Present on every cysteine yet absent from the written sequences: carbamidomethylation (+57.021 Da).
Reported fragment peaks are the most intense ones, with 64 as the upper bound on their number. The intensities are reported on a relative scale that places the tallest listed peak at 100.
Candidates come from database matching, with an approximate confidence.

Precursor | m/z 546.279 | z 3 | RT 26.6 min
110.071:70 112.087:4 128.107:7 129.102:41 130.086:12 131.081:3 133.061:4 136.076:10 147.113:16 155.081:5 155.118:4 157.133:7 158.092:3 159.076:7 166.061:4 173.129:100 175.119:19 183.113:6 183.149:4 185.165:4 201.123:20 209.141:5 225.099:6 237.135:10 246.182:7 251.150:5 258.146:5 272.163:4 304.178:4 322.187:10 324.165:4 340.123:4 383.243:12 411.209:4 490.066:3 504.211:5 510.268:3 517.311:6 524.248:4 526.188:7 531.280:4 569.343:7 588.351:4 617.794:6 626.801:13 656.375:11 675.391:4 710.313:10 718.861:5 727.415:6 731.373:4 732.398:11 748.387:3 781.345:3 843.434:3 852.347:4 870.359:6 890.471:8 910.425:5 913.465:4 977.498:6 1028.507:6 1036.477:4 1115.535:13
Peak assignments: 110.071 imm. H | 129.102 y1-H2O | 130.086 y1-NH3 | 131.081 AS-CO internal | 147.113 y1 | 159.076 AS internal | 173.129 a2 | 183.113 b2-H2O | 201.123 b2 | 209.141 VH-CO internal | 225.099 HS internal | 237.135 VH internal | 246.182 y2 | 251.150 IH internal | 272.163 b3 | 322.187 AIH internal | 324.165 SVH internal | 383.243 y3 | 569.343 y5 | 617.794 y12-H2O^2 | 626.801 y12^2 | 656.375 y6 | 718.861 y14^2 | 727.415 y7 | 910.425 b9 | 913.465 y9 | 1028.507 y10 | 1115.535 y11
Best hit: TVAIHSDADASSVHVK (99%)
Molecular formula: C69H113N21O25 | Calculated monoisotopic mass: 1635.8216 Da | Bonds covered: 12 of 15 | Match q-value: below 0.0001 | Protein's organism: Oryctolagus cuniculus | Neutral mass: 1635.815 Da | Order not shown by the fragments: T1-V2, A8-D9, S12-V13
Likely interfering peptide: LSGTGSAGATIR (2+, m/z 545.80): 175.119 y1 | 258.146 b3 | 517.311 y5 | 588.351 y6 | 732.398 y8 | 890.471 y10 | 977.498 y11

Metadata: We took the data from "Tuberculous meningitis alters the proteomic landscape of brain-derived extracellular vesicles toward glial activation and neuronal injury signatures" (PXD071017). organism=Oryctolagus cuniculus. Brain tissue EVs isolated by differential centrifugation and size exclusion chromatography; SDS solubilization, trypsin/LysC digestion, C18 desalting; nanoLC-MS/MS on Orbitrap Exploris 240, 110 min gradient, label-free. The sample: material: brain-derived extracellular vesicles. Digested with trypsin. Acquisition was done on Orbitrap Exploris 240.